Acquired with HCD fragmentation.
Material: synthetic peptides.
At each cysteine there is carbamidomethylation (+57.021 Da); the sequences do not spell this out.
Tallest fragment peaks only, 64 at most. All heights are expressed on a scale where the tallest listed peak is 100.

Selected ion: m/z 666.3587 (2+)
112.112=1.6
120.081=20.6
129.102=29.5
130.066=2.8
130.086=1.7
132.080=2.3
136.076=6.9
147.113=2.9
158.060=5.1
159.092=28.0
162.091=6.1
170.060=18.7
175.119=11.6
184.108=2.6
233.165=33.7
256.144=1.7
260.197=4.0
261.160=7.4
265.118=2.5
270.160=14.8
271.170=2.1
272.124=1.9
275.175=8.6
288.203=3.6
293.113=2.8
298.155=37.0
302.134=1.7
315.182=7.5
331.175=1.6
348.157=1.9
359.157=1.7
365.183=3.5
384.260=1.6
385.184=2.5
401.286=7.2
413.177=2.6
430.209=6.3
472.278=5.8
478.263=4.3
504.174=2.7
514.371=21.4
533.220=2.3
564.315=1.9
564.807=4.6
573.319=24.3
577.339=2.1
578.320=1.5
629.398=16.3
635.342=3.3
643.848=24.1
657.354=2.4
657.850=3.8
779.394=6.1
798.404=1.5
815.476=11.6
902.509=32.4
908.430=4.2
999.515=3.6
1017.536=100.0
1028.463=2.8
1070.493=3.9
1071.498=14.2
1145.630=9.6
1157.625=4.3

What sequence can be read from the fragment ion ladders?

The neutral mass of the precursor (m/z 666.3587, 2+) is 1330.703 Da.

y series, C-terminal end first, starting from the mass of water plus a proton (19.018):
y1 175.119: +156.101 = R
y2 288.203: +113.084 = L/I
y3 401.286: +113.083 = L/I
y4 514.371: +113.085 = L/I
y5 629.398: +115.027 = D
y6 815.476: +186.078 = W
y7 902.509: +87.033 = S
y8 1017.536: +115.027 = D
y9 1145.630: +128.094 = K
Difference between MH+ and the last y ion: 186.08 = W

b series read N-terminus first; origin at a proton (1.007):
b2 315.182: +314.175 = a gap, perhaps K + W
b3 430.209: +115.027 = D

Peptide: WKDSWDILIR | calculated mass: 1330.703 Da. Caveat: nothing in these steps tells L from I.

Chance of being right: 99%
Interpreted peaks: 159.092 -> imm W; 175.119 -> y1; 288.203 -> y2; 298.155 -> b2-NH3; 315.182 -> b2; 384.260 -> y3-NH3; 401.286 -> y3; 413.177 -> b3-NH3; 430.209 -> b3; 504.174 -> internal DSWD; 514.371 -> y4; 564.315 -> y9-H2O^2; 564.807 -> y9-NH3^2; 573.319 -> y9^2; 629.398 -> y5; 657.354 -> p-H2O^2; 657.850 -> p-NH3^2; 815.476 -> y6; 902.509 -> y7; 1017.536 -> y8; 1145.630 -> y9